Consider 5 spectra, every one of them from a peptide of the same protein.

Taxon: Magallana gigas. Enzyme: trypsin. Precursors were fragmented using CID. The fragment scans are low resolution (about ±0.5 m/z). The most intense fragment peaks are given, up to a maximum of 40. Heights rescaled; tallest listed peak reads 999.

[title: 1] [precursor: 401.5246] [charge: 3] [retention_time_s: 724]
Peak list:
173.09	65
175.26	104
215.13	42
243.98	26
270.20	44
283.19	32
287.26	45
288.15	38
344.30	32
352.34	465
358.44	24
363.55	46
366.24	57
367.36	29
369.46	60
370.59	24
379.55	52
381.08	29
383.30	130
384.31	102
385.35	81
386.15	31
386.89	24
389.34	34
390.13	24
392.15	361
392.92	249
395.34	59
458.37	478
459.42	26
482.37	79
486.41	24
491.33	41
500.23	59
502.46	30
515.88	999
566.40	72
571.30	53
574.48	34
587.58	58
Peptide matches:
* ATDPDMRPGSR - 0.99
Assignments: y1 = 175.26; y6^2 = 352.34; y8^2 = 458.37; y9^2 = 515.88; y10^2 = 566.40; b2 = 173.09; b5 = 500.23

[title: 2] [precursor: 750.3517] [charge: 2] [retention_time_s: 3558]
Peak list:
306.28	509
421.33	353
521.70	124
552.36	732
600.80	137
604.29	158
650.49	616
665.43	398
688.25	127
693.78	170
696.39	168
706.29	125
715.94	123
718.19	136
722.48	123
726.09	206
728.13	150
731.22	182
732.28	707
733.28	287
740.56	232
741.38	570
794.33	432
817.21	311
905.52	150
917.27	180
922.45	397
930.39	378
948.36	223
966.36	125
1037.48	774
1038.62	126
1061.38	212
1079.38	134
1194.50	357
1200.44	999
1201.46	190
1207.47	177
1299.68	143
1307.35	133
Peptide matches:
* ISVYDQEIMDMR - 0.99
Assignments: y2 = 306.28; y3 = 421.33; y4 = 552.36; y5 = 665.43; y6 = 794.33; y7 = 922.45; y8 = 1037.48; y9 = 1200.44; y9^2 = 600.80; y10 = 1299.68; y10^2 = 650.49; y11^2 = 693.78; b6 = 706.29; b8 = 948.36; b9 = 1079.38; b10 = 1194.50; y7-NH3 = 905.52; b6-H2O = 688.25; precursor-H2O^2 = 741.38; y8 isotope = 1038.62; y9 isotope = 1201.46

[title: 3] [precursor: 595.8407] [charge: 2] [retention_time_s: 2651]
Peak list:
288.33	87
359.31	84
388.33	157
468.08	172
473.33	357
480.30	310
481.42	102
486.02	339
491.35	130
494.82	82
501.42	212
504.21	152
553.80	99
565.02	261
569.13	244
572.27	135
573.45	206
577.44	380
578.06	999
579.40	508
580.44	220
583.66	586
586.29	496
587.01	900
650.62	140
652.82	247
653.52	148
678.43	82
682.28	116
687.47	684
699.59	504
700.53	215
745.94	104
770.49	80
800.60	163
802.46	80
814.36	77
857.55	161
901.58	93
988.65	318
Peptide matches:
* TTSTLTINALR - 0.99
Assignments: y2 = 288.33; y3 = 359.31; y4 = 473.33; y5 = 586.29; y6 = 687.47; y7 = 800.60; y8 = 901.58; y9 = 988.65; y9^2 = 494.82; b5 = 504.21; b8-H2O = 814.36; precursor-H2O^2 = 587.01

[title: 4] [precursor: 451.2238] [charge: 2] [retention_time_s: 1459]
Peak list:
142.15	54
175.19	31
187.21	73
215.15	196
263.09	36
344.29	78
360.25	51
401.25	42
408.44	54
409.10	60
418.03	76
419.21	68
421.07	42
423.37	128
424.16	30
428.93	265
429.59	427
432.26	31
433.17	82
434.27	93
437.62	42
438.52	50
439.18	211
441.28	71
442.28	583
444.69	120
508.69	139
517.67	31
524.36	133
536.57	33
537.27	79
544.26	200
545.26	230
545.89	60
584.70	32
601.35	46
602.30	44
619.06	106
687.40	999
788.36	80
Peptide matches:
* ITYAYDR - 0.95
Assignments: y1 = 175.19; y4 = 524.36; y5 = 687.40; y5^2 = 344.29; y6 = 788.36; b2 = 215.15; b3-H2O = 360.25; a2 = 187.21; precursor-H2O^2 = 442.28

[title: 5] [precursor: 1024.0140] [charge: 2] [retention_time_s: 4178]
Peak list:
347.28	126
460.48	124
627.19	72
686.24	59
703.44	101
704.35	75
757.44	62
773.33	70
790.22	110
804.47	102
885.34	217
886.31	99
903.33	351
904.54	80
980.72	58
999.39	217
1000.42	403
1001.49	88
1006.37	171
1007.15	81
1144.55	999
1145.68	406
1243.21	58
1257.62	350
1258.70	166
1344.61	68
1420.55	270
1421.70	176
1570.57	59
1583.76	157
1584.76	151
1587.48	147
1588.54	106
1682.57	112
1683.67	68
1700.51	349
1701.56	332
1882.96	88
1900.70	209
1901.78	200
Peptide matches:
* AQTYYYINPETGWITVK - 0.99
Assignments: y3 = 347.28; y4 = 460.48; y6 = 703.44; y7 = 804.47; y10 = 1144.55; y11 = 1257.62; y12 = 1420.55; y13 = 1583.76; b5 = 627.19; b6 = 790.22; b7 = 903.33; b10 = 1243.21; b11 = 1344.61; b13 = 1587.48; b14 = 1700.51; b16 = 1900.70; y6-NH3 = 686.24; b6-NH3 = 773.33; b7-H2O = 885.34; b8-H2O = 999.39; b8-NH3 = 1000.42; b13-NH3 = 1570.57; b14-H2O = 1682.57; b16-H2O = 1882.96; b8-NH3 isotope = 1001.49; y10 isotope = 1145.68; y11 isotope = 1258.70; y12 isotope = 1421.70; y13 isotope = 1584.76; b13 isotope = 1588.54; b14 isotope = 1701.56; b16 isotope = 1901.78

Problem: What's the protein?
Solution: Protocadherin Fat 4 (CGI_10011029, K1QB61).